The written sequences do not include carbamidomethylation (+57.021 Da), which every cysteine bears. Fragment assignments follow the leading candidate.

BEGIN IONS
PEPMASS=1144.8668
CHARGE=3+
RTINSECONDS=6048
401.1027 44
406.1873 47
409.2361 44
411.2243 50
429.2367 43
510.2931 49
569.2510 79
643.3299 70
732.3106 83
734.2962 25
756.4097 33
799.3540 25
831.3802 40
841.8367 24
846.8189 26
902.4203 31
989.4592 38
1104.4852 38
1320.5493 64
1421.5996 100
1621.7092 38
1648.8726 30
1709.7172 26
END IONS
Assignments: 406.1873: y3 +CAR | 569.2510: y4 +Y | 732.3106: y5 +Y | 831.3802: y6 +V | 902.4203: y7 +A | 989.4592: y8 +S | 1104.4852: y9 +D | 1320.5493: y11 +SE | 1421.5996: y12 +T | 1621.7092: y14 +SL | 429.2367: internal-LTVD
Candidate peptides:
1. ATLTVDKSSSTAYMQLNSLTSEDSAVYYCAR (85%)
Formula: C145H230N38O54S2; Theoretical neutral mass: 3431.5861 Da; Precursor mass error: -2.2 ppm; Share of listed intensity explained: 57%; Bonds covered: 10 of 30; Residues whose order the peaks leave open: A1-N17, S18-L19, S21-E22, C29-R31

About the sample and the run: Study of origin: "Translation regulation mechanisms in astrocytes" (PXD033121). The sample was obtained from Mus musculus. Protein digestion was performed with trypsin. Recorded with HCD fragmentation (instrument: Q Exactive HF).